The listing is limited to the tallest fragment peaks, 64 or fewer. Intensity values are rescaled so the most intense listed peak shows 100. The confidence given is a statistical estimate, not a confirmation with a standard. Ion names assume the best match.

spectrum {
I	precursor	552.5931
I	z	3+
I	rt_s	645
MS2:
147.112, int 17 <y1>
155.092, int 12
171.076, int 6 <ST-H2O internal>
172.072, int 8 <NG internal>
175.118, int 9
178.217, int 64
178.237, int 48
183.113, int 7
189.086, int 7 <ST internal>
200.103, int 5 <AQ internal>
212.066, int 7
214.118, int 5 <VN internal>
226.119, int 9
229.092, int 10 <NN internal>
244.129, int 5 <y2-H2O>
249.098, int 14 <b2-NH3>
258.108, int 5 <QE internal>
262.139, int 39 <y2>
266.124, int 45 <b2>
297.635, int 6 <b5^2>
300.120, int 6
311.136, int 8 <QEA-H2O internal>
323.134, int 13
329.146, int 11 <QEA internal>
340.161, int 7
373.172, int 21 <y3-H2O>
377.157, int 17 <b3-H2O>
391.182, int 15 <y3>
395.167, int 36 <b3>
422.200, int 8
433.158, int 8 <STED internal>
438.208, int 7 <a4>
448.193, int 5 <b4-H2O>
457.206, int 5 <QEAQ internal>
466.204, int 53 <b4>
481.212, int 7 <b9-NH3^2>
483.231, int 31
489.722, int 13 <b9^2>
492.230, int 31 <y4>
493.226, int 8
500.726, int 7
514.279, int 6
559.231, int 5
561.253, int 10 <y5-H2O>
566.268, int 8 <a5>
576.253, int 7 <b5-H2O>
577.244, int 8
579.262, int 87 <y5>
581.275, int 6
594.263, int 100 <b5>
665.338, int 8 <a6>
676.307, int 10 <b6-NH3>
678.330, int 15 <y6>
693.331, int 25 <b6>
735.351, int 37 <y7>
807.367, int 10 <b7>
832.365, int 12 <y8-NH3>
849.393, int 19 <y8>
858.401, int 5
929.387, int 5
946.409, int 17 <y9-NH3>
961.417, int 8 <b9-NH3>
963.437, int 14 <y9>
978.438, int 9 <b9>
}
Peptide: HQEAQVNNGVSTEDK
Confidence: high, 99%
Molecular formula: C66H106N22O28
Monoisotopic mass: 1654.7547 Da
Error: +1.7 ppm
Bond coverage: 13 of 14

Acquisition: The origin of the sample is Arabidopsis thaliana. The sample: strain: Col-0; method: IP-MS, 140 min gradient, Orbitrap. The proteins were cleaved with trypsin. Fragmented using HCD.